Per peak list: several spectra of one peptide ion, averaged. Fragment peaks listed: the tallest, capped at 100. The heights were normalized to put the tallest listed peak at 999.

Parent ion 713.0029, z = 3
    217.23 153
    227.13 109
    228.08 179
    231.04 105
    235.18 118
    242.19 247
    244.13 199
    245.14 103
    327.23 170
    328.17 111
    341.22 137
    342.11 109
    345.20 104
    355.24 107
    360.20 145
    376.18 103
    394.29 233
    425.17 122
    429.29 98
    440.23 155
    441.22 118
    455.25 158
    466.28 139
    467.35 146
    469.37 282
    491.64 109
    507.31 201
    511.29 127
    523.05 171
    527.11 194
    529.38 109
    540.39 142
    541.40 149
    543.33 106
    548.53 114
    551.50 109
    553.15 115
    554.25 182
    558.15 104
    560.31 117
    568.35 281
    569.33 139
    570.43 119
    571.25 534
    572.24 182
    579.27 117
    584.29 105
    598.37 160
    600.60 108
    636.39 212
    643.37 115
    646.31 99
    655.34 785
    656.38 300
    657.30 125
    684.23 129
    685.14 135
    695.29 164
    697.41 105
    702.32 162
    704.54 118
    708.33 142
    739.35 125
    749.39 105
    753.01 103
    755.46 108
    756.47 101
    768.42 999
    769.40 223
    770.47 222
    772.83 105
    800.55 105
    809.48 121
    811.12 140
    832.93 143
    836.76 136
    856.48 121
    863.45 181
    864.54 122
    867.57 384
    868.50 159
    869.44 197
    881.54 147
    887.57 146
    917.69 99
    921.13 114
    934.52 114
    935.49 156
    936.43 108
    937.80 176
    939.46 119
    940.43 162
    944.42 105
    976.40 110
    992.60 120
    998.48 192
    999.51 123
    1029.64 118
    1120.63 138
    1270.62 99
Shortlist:
* IQINVPEDN[Deamidated]DMVLGMYER | strong
* IQIN[Deamidated]VPEDNDMVLGMYER | very weak
Localization is not certain.
Molecular formula: C91H145N23O32S2; Order not fixed by the main ion series: I1-Q2, P6-D10, E17-R18
Explained peaks for the first candidate:
mz,ion
242.19,b2
355.24,b3
467.35,y3
469.37,b4
568.35,b5
569.33,b5 13C
598.37,y4
655.34,y5
656.38,y5 13C
768.42,y6
769.40,y6 13C
867.57,y7
868.50,y7 13C
881.54,a8
917.69,b16++
998.48,y8
999.51,y8 13C
1270.62,b11

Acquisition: Sampled organism(s): Escherichia coli. Method used for fragmentation: HCD. Fragment m/z values are accurate only to about 0.5.